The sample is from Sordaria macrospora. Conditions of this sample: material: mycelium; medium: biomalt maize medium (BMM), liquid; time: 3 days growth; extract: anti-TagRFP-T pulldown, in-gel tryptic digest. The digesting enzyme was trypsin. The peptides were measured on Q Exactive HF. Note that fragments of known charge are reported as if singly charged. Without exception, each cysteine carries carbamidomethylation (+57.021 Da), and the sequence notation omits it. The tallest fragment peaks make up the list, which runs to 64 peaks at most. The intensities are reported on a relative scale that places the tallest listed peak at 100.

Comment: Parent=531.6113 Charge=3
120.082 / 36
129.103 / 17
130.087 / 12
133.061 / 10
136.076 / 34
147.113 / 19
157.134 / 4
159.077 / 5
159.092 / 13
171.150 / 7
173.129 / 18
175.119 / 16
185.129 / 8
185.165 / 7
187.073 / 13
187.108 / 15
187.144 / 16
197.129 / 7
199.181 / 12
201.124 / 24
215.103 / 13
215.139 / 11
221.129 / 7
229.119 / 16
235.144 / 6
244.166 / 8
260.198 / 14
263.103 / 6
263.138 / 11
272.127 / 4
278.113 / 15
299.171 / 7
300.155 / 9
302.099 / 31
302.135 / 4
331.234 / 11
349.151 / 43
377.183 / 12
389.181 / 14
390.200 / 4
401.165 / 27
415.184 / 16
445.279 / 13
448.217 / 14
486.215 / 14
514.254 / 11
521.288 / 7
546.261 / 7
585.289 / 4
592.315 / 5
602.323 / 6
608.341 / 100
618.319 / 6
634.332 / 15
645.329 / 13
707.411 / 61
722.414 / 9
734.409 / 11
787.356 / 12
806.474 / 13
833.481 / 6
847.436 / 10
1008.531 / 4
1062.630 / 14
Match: VDGEIASDVVYNAIK
Certainty: confident, 99%
Modifications: none
Chemical formula: C70H113N17O25
Order taken from the database: V1-D2, S7-D8
Explained peaks:
129.103  y1-H2O
130.087  y1-NH3
136.076  imm. Y
147.113  y1
187.108  a2
215.103  b2
260.198  y2
272.127  b3
299.171  internal NAI
300.155  internal GEI
302.099  internal DGE
302.135  internal SDV
331.234  y3
349.151  internal YNA
377.183  internal VYN
401.165  b4
415.184  internal DGEI
445.279  y4
448.217  internal VYNA
514.254  b5
585.289  b6
608.341  y5
707.411  y6
787.356  b8
806.474  y7
1008.531  y9